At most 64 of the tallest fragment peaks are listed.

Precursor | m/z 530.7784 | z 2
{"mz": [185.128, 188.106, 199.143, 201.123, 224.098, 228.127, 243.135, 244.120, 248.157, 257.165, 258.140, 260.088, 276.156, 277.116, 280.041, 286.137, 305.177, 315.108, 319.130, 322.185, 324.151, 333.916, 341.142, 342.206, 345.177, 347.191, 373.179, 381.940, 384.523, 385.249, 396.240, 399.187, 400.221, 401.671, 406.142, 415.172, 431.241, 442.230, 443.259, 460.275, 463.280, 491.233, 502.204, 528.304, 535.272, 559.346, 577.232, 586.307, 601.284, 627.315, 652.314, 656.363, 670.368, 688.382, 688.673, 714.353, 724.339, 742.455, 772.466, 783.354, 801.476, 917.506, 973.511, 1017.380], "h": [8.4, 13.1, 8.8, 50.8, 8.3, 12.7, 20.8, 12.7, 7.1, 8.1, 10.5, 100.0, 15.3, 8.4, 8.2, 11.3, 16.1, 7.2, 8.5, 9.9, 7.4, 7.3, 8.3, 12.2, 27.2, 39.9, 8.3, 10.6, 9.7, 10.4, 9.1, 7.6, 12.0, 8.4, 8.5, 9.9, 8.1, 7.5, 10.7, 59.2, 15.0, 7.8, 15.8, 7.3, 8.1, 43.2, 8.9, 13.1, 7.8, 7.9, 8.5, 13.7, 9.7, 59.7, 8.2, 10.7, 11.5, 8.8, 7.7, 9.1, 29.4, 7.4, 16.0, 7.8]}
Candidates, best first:
  SGDLEVLAEK (0.99)
Modified residues: none
Monoisotopic mass: 1059.5448 Da
Mass error: -2.4 ppm
Backbone bonds with an ion: 7 of 9
Neutral mass: 1059.542 Da
Cleavage: one end was not made by the enzyme
Residues the ladder does not order: G2-D3, E9-K10
Peak assignments: 185.128 -> internal LA, 243.135 -> internal LE, 258.140 -> y2-H2O+, 260.088 -> b3+, 276.156 -> y2+, 345.177 -> a4+, 347.191 -> y3+, 373.179 -> b4+, 460.275 -> y4+, 559.346 -> y5+, 601.284 -> b6+, 670.368 -> y6-H2O+, 688.382 -> y6+, 714.353 -> b7+, 801.476 -> y7+, 973.511 -> y9+

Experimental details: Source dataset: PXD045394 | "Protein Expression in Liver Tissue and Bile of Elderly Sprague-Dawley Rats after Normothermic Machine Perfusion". Species of origin: Rattus norvegicus. Conditions of this sample: strain: Sprague-Dawley; material: liver tissue. Digest: trypsin. The instrument used was impact II.